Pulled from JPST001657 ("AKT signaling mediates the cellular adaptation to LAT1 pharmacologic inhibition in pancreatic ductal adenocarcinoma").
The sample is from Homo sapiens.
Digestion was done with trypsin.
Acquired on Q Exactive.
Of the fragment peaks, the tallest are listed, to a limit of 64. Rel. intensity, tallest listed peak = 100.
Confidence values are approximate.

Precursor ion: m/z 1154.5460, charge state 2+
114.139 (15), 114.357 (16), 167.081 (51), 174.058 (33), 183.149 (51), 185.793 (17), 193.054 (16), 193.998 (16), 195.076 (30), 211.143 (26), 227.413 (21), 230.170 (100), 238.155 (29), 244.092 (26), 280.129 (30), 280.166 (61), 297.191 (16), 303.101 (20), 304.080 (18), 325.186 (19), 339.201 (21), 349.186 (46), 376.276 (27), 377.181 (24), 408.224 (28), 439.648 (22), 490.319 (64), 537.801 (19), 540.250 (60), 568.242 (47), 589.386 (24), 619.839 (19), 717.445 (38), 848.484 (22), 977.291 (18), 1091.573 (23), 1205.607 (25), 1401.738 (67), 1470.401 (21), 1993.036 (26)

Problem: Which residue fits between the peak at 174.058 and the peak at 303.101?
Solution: The gap comes to 129.043. The residue that fits is glutamate (E), residue mass 129.043.

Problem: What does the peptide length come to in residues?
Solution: Length: 17 residues.

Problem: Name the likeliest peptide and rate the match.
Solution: [+42.0106]-MEVS[+79.9663]PLQPVNENMQVNK[+229.1629] [very high, 99%]

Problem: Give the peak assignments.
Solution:
230.170  intact tag
1401.738  y10
490.319  y2
568.242  b5-H3PO4
717.445  y4
174.058  b1
376.276  y1
1205.607  y8
589.386  y3
1091.573  y7
848.484  y5
339.201  internal-PLQ
303.101  b2
325.186  internal-QPV

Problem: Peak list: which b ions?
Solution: b1 and b2.

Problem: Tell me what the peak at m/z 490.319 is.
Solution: Peak m/z 490.319 -> y2: the last 2 residues (NK), charge 1+.

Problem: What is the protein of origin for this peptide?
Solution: DNA topoisomerase 2-alpha (TOP2A, P11388), residues 1 to 17.

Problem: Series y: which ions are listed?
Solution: y1, y2, y3, y4, y5, y7, y8 and y10.